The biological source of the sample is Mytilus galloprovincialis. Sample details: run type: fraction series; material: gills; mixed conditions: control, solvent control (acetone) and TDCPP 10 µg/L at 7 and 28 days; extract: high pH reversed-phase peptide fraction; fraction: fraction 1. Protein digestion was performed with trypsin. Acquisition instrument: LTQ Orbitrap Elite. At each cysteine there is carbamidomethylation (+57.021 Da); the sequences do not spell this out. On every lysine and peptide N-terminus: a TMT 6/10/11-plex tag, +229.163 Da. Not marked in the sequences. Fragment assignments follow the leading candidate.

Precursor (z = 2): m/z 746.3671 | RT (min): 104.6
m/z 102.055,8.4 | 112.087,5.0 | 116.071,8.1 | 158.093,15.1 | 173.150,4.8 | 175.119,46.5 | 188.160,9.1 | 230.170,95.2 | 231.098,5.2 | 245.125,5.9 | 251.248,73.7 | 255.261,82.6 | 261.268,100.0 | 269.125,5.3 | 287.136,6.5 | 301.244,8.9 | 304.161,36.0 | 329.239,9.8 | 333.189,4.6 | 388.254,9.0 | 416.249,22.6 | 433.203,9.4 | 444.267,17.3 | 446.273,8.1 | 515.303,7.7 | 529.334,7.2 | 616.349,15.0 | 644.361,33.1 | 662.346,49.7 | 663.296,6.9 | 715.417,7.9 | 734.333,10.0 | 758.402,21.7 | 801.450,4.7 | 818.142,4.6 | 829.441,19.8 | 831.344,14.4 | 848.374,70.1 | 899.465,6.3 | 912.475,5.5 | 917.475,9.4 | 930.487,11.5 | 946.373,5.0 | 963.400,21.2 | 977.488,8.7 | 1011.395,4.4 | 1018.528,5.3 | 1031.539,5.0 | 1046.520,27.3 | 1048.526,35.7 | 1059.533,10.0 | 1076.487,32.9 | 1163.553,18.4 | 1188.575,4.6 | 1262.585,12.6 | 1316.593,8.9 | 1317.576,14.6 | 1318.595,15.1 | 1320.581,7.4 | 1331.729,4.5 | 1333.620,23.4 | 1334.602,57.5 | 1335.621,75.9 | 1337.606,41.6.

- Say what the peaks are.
  175.119 y1 +R, 304.161 y2 +E, 433.203 y3 +E, 663.296 y5 +TE, 734.333 y6 +A, 848.374 y7 +N, 963.400 y8 +D, 1076.487 y9 +L, 416.249 b1 +W, 529.334 b2 +L, 644.361 b3 +D, 758.402 b4 +N, 829.441 b5 +A, 930.487 b6 +T, 1059.533 b7 +E, 1188.575 b8 +E, 158.093 y1-NH3, 287.136 y2-NH3, 831.344 y7-NH3, 946.373 y8-NH3, 912.475 b6-H2O, 388.254 a1, 801.450 a5, 1031.539 a7, 102.055 Imm-E, 112.087 Imm-R-NH3, 230.170 tag ion

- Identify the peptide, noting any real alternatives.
  1) WLDNATEEER | 99%
Probable second peptide in the scan: VDATVDSELASR, 2+, precursor 746.40. Ions: 333.189 y3, 444.267 b2, 446.273 y4, 515.303 b3, 616.349 b4, 662.346 y6, 715.417 b5, 917.475 b7, 977.488 y9, 1046.520 b8, 1048.526 y10, 1163.553 y11